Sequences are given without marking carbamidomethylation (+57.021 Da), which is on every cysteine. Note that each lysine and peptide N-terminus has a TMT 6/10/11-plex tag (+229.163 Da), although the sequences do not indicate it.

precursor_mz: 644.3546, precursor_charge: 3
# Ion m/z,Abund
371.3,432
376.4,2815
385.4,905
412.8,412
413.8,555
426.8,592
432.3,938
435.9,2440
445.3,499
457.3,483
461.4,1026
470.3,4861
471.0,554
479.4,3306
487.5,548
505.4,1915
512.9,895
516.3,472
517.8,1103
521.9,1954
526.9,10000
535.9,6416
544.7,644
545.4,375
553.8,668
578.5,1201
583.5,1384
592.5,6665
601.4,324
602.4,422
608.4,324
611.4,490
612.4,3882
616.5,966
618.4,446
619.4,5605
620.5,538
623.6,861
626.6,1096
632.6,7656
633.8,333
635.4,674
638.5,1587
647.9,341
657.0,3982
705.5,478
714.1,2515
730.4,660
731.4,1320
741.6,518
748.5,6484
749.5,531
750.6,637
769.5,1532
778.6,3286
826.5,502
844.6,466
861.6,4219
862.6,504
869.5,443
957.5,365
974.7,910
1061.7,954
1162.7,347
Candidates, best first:
* SDLSHTSLLENEK 99%
Mods: only the fixed ones
Calculated monoisotopic mass: 1930.0413 Da
Precursor error: +0.3 ppm
Bond coverage: 10 of 12
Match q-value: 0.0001
Protein match: Centrosomal protein of 192 kDa (CEP192, Q8TEP8)
Residues: 190-202
Organism: Homo sapiens
Peaks accounted for:
ion	m/z
y1	376.4
y2	505.4
y3	619.4
y4	748.5
y5	861.6
y6	974.7
y7	1061.7
y8	1162.7
y11²⁺	750.6
b2	432.3
b3	545.4
b5	769.5
b5²⁺	385.4
b6²⁺	435.9
b7	957.5
b7²⁺	479.4
b8²⁺	535.9
b9²⁺	592.5
b10²⁺	657.0
b11²⁺	714.1
b12²⁺	778.6
y3-H2O	601.4
y3-NH3	602.4
y4-H2O	730.4
y4-NH3	731.4
y5-NH3	844.6
b6-H2O²⁺	426.8
b7-H2O²⁺	470.3
b8-H2O²⁺	526.9
b9-H2O²⁺	583.5
b10-H2O²⁺	647.9
p-H2O³⁺	638.5
y3 13C	620.5
y4 13C	749.5
y5 13C	862.6

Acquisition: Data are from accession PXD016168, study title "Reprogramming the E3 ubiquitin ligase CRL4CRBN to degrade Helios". Material from Homo sapiens was analysed. Conditions of this sample: run type: fraction series; strain: Jurkat; material: cells; health: T-cell acute lymphoblastic leukemia cell line; time: 4 hours; tmt channels: vehicle (DMSO) x3, ALV1 1 µM, ALV2 1 µM; fraction: 19. The peptides result from digestion with trypsin. Which instrument and fragmentation? Orbitrap Fusion Lumos and CID. Fragment tolerance: 0.5 m/z.